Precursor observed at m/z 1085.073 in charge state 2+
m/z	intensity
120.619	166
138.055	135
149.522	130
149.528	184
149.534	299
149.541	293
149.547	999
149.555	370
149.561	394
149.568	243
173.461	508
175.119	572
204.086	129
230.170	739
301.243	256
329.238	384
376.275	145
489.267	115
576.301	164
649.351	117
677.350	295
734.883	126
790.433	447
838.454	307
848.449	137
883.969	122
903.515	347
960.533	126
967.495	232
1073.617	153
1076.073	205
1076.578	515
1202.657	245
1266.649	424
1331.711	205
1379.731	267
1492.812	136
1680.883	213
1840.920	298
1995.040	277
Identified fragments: 175.119 [y1 +R], 838.454 [y7], 967.495 [y8 +E], 1266.649 [y11 +GLE], 1379.731 [y12 +L], 1492.812 [y13 +L], 1680.883 [y15 +ST], 1840.920 [y16 +C(+57.02)], 329.238 [b1 +(+229.16)-V], 489.267 [b2 +C(+57.02)], 576.301 [b3 +S], 677.350 [b4 +T], 790.433 [b5 +L], 903.515 [b6 +L], 960.533 [b7 +G], 1073.617 [b8 +L], 1202.657 [b9 +E], 1331.711 [b10 +E], 734.883 [b11^2 +H], 848.449 [b13^2 +LN], 883.969 [b14^2 +A], 1995.040 [b16 +LD], 301.243 [a1], 649.351 [a4], 1076.073 [prec-18^2], 230.170 [intact tag], 1076.578 [prec-18^2 M+1]
What it could be:
  (+229.16)-VC(+57.02)STLLGLEEHLNALDR	fairly high, 90%
Monoisotopic mass: 2168.1462 Da | Bond coverage: 14 of 16 | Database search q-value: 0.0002 | Protein match: Triokinase/FMN cyclase (TKFC, Q3LXA3) | Location: 381-397 | Species: Homo sapiens | Precursor neutral mass: 2168.131 Da | Order taken from the database: L12-N13, L15-D16

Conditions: The sample was obtained from Homo sapiens. Recorded for this sample: material: sperm from semen; clinical group: normal. Proteolysis: trypsin. Fragment spectra were generated by HCD and measured on Orbitrap Fusion.